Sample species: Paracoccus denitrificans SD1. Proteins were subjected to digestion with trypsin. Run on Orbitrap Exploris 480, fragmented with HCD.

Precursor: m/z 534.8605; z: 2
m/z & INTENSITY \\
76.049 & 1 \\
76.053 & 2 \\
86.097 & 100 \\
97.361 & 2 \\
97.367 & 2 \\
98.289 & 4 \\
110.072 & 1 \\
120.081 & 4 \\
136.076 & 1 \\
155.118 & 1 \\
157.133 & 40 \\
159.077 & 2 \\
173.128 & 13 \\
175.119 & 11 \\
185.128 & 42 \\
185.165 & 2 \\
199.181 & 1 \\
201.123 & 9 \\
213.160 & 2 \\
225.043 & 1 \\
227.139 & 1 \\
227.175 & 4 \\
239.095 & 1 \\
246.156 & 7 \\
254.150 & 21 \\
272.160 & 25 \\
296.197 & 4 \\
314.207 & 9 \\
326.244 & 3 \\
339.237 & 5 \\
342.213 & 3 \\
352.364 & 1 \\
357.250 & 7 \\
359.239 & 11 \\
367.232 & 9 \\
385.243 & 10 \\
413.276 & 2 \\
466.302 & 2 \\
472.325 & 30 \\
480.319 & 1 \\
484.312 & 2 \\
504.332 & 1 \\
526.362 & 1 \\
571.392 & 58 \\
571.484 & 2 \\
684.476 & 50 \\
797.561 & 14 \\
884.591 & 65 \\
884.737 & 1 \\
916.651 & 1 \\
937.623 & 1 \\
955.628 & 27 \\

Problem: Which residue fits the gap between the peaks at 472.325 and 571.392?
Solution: Observed 99.067, residue mass 99.068, matched to valine (V).

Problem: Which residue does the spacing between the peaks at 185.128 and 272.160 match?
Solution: The residue mass of serine (S) is 87.032, which matches the gap of 87.032.

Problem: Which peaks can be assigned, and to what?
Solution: 175.119 -> y1 +R, 246.156 -> y2 +A, 359.239 -> y3 +L, 472.325 -> y4 +I, 571.392 -> y5 +V, 684.476 -> y6 +L, 797.561 -> y7 +L, 884.591 -> y8 +S, 955.628 -> y9 +A, 185.128 -> b2 +IA, 272.160 -> b3 +S, 385.243 -> b4 +L, 342.213 -> y3-17, 937.623 -> y9-18, 254.150 -> b3-18, 367.232 -> b4-18, 480.319 -> b5-18, 157.133 -> a2, 357.250 -> a4, 159.077 -> internal AS, 173.128 -> internal SL-28, 185.165 -> internal LV-28, 199.181 -> internal LL-28, 201.123 -> internal SL, 213.160 -> internal LV, 227.175 -> internal LL, 296.197 -> internal SLL-18, 314.207 -> internal SLL, 326.244 -> internal LLV, 413.276 -> internal SLLV, 86.097 -> immonium L/I

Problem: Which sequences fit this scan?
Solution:
#1 IASLLVILAR (firm)

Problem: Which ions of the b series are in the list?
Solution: b2, b3 and b4.

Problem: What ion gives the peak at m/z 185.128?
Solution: Peak m/z 185.128 -> b2: the first 2 residues (IA), charge 1+.

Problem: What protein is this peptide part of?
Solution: Putative transcriptional regulator, Crp/Fnr family (Pden_1850, A1B353), residues 123 to 132.

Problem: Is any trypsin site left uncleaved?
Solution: No.